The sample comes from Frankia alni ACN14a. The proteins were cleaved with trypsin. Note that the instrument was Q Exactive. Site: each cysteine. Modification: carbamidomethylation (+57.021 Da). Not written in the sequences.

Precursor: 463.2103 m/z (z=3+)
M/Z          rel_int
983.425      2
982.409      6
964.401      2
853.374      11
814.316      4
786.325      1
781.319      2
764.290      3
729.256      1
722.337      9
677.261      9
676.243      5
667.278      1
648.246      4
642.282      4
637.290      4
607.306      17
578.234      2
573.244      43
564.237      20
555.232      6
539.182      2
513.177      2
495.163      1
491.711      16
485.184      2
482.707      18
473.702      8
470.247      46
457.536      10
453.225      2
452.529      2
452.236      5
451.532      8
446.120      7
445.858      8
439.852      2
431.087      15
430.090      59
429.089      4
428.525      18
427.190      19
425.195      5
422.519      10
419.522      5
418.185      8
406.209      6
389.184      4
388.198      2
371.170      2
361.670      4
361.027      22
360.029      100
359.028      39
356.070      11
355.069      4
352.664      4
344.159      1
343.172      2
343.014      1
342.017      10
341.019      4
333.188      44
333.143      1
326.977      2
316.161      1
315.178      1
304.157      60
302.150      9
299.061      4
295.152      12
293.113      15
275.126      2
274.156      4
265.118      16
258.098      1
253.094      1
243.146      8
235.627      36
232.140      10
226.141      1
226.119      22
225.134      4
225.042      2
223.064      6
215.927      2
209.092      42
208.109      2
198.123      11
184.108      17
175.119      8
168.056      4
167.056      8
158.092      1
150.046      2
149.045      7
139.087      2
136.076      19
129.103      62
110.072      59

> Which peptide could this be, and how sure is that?
NKYEMDHHTGR
Probability: 0.99

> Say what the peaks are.
110.072 is imm. H, 136.076 is imm. Y, 158.092 is y1-NH3, 175.119 is y1, 225.134 is b2-H2O, 226.119 is b2-NH3, 232.140 is y2, 235.627 is y4^2, 243.146 is b2, 253.094 is DH internal, 265.118 is YE-CO internal, 275.126 is HH internal, 293.113 is YE internal, 295.152 is y5-H2O^2, 304.157 is y5^2, 315.178 is y3-H2O, 316.161 is y3-NH3, 333.188 is y3, 352.664 is y6-H2O^2, 361.670 is y6^2, 388.198 is b3-H2O, 389.184 is b3-NH3, 406.209 is b3, 418.185 is y7-H2O^2, 425.195 is y10^3, 427.190 is y7^2, 452.236 is y4-H2O, 453.225 is y4-NH3, 457.536 is precursor-NH3^3, 470.247 is y4, 482.707 is y8-H2O^2, 491.711 is y8^2, 513.177 is EMDH internal, 539.182 is YEMD internal, 564.237 is y9-H2O^2, 573.244 is y9^2, 607.306 is y5, 637.290 is y10^2, 722.337 is y6, 764.290 is b6-NH3, 781.319 is b6, 853.374 is y7, 964.401 is y8-H2O, 982.409 is y8